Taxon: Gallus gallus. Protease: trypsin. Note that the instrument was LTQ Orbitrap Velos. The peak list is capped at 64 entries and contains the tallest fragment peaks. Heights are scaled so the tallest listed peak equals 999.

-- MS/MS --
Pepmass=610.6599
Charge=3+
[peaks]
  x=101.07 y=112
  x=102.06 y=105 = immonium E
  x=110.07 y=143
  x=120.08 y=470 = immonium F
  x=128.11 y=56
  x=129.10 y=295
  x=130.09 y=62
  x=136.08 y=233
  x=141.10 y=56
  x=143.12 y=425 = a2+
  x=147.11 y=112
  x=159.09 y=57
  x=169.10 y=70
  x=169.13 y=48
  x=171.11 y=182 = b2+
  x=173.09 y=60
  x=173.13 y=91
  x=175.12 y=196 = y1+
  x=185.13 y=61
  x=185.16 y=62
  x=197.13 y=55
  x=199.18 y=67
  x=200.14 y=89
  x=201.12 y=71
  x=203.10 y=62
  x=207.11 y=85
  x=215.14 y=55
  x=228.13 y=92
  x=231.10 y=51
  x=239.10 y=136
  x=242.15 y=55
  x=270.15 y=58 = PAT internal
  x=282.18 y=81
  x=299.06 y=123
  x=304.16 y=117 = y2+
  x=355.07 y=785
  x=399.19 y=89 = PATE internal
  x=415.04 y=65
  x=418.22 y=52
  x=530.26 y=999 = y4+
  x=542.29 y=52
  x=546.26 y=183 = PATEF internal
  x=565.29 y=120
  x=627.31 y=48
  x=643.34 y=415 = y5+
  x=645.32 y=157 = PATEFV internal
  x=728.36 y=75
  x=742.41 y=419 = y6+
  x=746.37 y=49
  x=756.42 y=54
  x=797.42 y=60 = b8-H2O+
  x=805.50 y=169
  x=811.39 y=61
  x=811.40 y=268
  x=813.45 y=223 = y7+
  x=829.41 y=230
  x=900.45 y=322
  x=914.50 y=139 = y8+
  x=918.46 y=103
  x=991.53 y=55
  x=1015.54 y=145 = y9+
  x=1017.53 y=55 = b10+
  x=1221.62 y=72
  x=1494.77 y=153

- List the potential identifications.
  AVPATEFVTTAVLPEER
Match confidence: 0.99

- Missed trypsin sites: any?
  No missed sites.

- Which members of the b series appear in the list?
  b2 and b10.

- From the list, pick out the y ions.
  y1, y2, y4, y5, y6, y7, y8 and y9.

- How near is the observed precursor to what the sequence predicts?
  Theoretical m/z 610.6596; mass error +0.4 ppm.